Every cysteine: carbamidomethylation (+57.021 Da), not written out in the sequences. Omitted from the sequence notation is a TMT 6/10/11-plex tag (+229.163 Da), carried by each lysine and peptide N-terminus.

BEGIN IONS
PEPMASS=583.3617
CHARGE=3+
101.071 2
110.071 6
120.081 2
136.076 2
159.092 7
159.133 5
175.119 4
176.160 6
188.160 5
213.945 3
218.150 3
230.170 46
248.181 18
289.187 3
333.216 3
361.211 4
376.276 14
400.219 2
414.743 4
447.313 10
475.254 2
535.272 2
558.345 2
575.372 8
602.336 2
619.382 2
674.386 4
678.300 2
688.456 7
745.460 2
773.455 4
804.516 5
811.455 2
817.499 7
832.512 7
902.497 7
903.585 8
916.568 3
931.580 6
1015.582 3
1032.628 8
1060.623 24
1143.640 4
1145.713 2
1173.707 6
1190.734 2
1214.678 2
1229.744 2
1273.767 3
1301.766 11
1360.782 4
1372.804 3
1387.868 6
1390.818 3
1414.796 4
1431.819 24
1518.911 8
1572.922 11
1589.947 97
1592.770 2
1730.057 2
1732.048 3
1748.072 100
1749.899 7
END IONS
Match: MNKVELQAK
Confidence in the match: firm
Next best: -
Formula: C69[13C]12H141N16[15N]3O20S; Share of listed intensity explained: 52%; Peptide ends: one end was not made by the enzyme
Assignments:
ion	m/z
Q immonium	101.071
whole tag	230.170
a1	333.216
b1	361.211
y1	376.276
y2	447.313
b2	475.254
y3-NH3	558.345
y3	575.372
y4	688.456
a3	804.516
y5	817.499
b3	832.512
a4	903.585
y6	916.568
b4	931.580
a5	1032.628
b5	1060.623
a6	1145.713
b6	1173.707
a7	1273.767
b7	1301.766
b8	1372.804
y8	1387.868
prec	1748.072

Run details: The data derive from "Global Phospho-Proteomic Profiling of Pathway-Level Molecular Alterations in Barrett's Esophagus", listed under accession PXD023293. organism=Homo sapiens. The sample: material: esophageal biopsy; multiplexed: Barrett's esophagus, paired adjacent normal and non-Barrett's control biopsies. Digested with trypsin. The peptides were measured on Q Exactive HF-X. The peak lists were processed by MaxQuant, which moves fragments of known charge to their 1+ m/z.